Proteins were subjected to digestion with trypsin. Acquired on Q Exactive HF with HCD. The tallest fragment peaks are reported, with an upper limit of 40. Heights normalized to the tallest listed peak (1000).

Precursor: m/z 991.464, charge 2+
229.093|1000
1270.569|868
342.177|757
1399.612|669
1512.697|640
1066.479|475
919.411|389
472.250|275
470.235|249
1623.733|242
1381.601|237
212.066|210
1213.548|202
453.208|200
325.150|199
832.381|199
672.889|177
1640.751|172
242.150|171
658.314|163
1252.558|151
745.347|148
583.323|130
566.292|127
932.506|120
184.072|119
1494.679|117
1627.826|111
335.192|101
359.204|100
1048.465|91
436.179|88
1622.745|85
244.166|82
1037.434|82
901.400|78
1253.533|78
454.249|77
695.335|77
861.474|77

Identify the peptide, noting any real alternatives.
NNLQLEGFFSSSGEHTSK
Probability correct: 99%

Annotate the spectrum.
212.07 b2-NH3 | 229.09 b2 | 242.15 int. LQ | 325.15 b3-NH3 | 335.19 y3 | 342.18 b3 | 453.21 b4-NH3 | 470.24 b4 | 472.25 y4 | 566.29 b5-NH3 | 583.32 b5 | 658.31 y6 | 695.34 b6-NH3 | 745.35 y7 | 832.38 y8 | 901.40 y9-H2O | 919.41 y9 | 1048.47 y10-H2O | 1066.48 y10 | 1213.55 y11 | 1252.56 y12-H2O | 1253.53 y12-NH3 | 1270.57 y12 | 1381.60 y13-H2O | 1399.61 y13 | 1494.68 y14-H2O | 1512.70 y14 | 1622.75 y15-H2O | 1623.73 y15-NH3 | 1640.75 y15